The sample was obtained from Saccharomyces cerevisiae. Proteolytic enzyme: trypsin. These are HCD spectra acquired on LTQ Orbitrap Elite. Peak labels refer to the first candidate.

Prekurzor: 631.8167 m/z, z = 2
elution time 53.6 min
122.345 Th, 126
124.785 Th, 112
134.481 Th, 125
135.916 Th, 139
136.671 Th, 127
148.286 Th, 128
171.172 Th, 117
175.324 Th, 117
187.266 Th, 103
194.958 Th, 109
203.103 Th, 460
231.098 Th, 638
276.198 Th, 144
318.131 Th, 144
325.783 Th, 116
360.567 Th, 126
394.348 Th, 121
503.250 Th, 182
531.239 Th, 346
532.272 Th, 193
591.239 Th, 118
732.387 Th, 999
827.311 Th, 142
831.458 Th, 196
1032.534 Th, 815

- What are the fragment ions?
  y3 +K[+100.0160]ER = 532.272, y5 +VT = 732.387, y6 +V = 831.458, y8 +SN = 1032.534, b2 +TE = 231.098, b3 +S = 318.131, b5 +NV = 531.239, a2 = 203.103, a5 = 503.250

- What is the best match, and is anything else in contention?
  TESNVVTK[+100.0160]ER, probability 99%

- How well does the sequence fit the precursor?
  The m/z should be 631.8148 in theory, so the error is +3.0 ppm.

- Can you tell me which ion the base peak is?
  The peak at m/z 732.387 is y5: the last 5 residues (VTKER), charge 1+.

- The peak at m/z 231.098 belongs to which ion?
  What appears at m/z 231.098 is b2, namely the first 2 residues (TE), charge 1+.

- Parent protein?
  Altered inheritance of mitochondria protein 24, mitochondrial (AIM24, P47127), residues 25 to 34.